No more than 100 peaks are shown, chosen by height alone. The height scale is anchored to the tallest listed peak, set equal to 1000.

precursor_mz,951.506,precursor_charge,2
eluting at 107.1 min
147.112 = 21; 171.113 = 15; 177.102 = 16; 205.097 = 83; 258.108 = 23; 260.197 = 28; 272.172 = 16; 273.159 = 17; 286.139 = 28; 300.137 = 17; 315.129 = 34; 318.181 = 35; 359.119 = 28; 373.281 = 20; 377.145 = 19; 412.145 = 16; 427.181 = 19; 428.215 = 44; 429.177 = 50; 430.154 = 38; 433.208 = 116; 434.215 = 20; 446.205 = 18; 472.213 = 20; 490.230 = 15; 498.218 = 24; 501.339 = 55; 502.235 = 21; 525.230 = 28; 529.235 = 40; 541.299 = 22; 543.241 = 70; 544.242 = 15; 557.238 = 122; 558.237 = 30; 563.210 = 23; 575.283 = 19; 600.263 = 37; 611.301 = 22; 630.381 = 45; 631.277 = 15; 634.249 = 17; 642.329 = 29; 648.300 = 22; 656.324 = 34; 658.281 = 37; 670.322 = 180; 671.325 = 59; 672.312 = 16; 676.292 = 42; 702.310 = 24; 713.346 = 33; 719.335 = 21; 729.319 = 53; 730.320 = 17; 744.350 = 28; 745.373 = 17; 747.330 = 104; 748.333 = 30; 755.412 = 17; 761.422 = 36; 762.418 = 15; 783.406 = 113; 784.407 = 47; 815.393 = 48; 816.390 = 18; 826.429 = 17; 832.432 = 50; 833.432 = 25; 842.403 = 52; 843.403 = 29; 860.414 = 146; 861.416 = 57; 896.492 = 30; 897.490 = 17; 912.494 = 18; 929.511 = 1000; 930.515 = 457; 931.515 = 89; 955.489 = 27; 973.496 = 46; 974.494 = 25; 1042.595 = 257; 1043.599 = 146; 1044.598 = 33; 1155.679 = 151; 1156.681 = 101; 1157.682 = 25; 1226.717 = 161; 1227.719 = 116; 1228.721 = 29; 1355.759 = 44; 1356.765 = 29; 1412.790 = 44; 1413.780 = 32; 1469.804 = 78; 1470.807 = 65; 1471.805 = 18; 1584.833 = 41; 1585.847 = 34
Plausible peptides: {"FGLDGGEALIPAMEQIIK": "99%"}
Modifications: none
Chemical formula: C86H140N20O26S
Backbone bonds with an ion: 15 of 17
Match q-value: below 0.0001
Precursor neutral mass: 1900.997 Da
Residues whose order the peaks leave open: F1-G2, P11-A12
Peak identities: [(147.112, "y1+"), (171.113, "internal GL"), (177.102, "a2+"), (205.097, "b2+"), (258.108, "internal EQ"), (260.197, "y2+"), (286.139, "internal GLD"), (300.137, "internal PAM"), (315.129, "internal GGEA"), (318.181, "b3+"), (359.119, "internal DGGE"), (373.281, "y3+"), (429.177, "internal PAME"), (433.208, "b4+"), (434.215, "b4+ M+1"), (490.230, "b5+"), (501.339, "y4+"), (502.235, "internal MEQI"), (529.235, "b6-H2O+"), (557.238, "internal PAMEQ"), (558.237, "internal PAMEQ M+1"), (630.381, "y5+"), (648.300, "a7+"), (658.281, "b7-H2O+"), (670.322, "internal PAMEQI"), (671.325, "internal PAMEQI M+1"), (676.292, "b7+"), (719.335, "a8+"), (729.319, "b8-H2O+"), (730.320, "b8-H2O+ M+1"), (747.330, "b8+"), (748.333, "b8+ M+1"), (761.422, "y6+"), (762.418, "y6+ M+1"), (842.403, "b9-H2O+"), (843.403, "b9-H2O+ M+1"), (860.414, "b9+"), (861.416, "b9+ M+1"), (929.511, "y8+"), (930.515, "y8+ M+1"), (931.515, "y8+ M+2"), (955.489, "b10-H2O+"), (973.496, "b10+"), (974.494, "b10+ M+1"), (1042.595, "y9+"), (1043.599, "y9+ M+1"), (1044.598, "y9+ M+2"), (1155.679, "y10+"), (1156.681, "y10+ M+1"), (1157.682, "y10+ M+2"), (1226.717, "y11+"), (1227.719, "y11+ M+1"), (1228.721, "y11+ M+2"), (1355.759, "y12+"), (1356.765, "y12+ M+1"), (1412.790, "y13+"), (1469.804, "y14+"), (1470.807, "y14+ M+1"), (1471.805, "y14+ M+2"), (1584.833, "y15+"), (1585.847, "y15+ M+1")]

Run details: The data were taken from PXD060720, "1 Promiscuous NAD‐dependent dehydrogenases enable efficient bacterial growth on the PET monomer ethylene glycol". Source species: Paracoccus denitrificans SD1. The sample: material: cells. The protein sample was treated with trypsin for digestion. Spectra were recorded on Orbitrap Exploris 480 using HCD fragmentation.